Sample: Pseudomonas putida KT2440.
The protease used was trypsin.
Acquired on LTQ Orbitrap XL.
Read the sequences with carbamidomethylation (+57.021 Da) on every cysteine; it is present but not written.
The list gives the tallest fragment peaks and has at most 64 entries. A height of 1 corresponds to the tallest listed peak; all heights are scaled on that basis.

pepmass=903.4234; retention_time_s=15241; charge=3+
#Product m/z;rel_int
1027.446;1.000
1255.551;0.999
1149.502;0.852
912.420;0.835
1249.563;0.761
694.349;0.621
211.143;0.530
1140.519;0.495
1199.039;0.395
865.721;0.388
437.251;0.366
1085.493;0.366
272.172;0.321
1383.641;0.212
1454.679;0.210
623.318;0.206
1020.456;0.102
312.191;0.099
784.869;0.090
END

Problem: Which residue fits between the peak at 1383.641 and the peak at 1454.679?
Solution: The gap equals 71.038 and corresponds to alanine (A), which has a residue mass of 71.037.

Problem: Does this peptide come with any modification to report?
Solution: No, none.

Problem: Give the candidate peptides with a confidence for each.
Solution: LPTVEEYMQYAKDIDSMAADVYR
Match probability: 0.99
Competing matches: n/a

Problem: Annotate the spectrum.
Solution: 211.14 [b2], 312.19 [b3], 437.25 [y3], 623.32 [y5], 694.35 [y6], 784.87 [b13 2+], 865.72 [y22 3+], 912.42 [y8], 1020.46 [y17 2+], 1027.45 [y9], 1140.52 [y10], 1149.50 [y19 2+], 1199.04 [y20 2+], 1249.56 [y21 2+], 1255.55 [y11], 1383.64 [y12], 1454.68 [y13]